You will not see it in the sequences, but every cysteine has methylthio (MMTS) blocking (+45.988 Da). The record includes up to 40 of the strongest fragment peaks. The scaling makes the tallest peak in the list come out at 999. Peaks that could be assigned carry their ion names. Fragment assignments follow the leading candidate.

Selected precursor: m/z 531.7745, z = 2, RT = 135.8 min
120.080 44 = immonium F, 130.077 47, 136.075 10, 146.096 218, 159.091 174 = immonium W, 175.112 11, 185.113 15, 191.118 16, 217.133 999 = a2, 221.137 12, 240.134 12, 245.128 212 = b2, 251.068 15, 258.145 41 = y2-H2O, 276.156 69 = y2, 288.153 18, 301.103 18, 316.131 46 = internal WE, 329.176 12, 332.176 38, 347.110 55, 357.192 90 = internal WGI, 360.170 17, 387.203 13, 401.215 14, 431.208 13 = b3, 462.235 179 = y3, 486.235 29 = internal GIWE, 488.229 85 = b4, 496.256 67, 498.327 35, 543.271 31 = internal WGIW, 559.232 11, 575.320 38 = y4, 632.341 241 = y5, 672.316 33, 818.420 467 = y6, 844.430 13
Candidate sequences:
1. (+26.02)-AFWGIWEK - 80%
Neutral mass: 1061.534 Da

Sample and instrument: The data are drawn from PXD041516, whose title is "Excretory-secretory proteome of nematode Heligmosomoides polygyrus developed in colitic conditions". Taxon: Heligmosomoides polygyrus bakeri. The sample: material: excretory-secretory products; time: L4 stage (6 days post infection). Proteins were digested with trypsin. Tandem mass spectra were obtained on LTQ Orbitrap Elite.